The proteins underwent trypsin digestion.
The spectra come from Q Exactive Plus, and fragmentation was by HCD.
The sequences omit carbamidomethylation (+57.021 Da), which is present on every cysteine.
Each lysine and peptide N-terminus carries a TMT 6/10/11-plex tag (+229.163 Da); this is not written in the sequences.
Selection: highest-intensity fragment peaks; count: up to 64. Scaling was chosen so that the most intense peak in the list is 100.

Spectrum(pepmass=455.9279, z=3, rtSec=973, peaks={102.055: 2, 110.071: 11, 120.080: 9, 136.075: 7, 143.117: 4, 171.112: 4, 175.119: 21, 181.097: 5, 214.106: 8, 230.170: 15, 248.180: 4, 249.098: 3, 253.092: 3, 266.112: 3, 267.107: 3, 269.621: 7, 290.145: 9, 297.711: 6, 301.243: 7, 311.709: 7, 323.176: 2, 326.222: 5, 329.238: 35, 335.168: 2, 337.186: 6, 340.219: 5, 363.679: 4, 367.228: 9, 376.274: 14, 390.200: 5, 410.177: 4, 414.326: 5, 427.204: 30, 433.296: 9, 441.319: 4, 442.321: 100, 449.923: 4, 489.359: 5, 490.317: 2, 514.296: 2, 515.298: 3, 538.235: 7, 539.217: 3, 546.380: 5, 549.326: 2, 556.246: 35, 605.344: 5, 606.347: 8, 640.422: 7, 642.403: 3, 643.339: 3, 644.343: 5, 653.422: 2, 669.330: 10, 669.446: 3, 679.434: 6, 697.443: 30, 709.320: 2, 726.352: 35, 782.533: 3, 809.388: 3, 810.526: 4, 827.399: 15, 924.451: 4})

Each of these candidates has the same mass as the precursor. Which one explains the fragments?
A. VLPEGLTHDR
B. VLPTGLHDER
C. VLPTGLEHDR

C fits best.

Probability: 99%
Fragment ions:
- 102.06: imm. E
- 110.07: imm. H
- 143.12: internal-GL-CO
- 171.11: internal-GL
- 175.12: y1
- 214.11: y3++
- 230.17: cleaved tag
- 249.10: internal-EH-H2O
- 253.09: internal-HD
- 267.11: internal-EH
- 269.62: y4-H2O++
- 290.15: y2
- 301.24: a1
- 329.24: b1
- 335.17: y5++
- 363.68: y6++
- 410.18: y3-NH3
- 414.33: a2
- 427.20: y3
- 442.32: b2
- 449.92: p-H2O+++
- 538.24: y4-H2O
- 539.22: y4-NH3
- 556.25: y4
- 640.42: b4
- 669.33: y5
- 669.45: a5
- 679.43: b5-H2O
- 697.44: b5
- 709.32: y6-NH3
- 726.35: y6
- 782.53: a6
- 809.39: y7-H2O
- 810.53: b6
- 827.40: y7
- 924.45: y8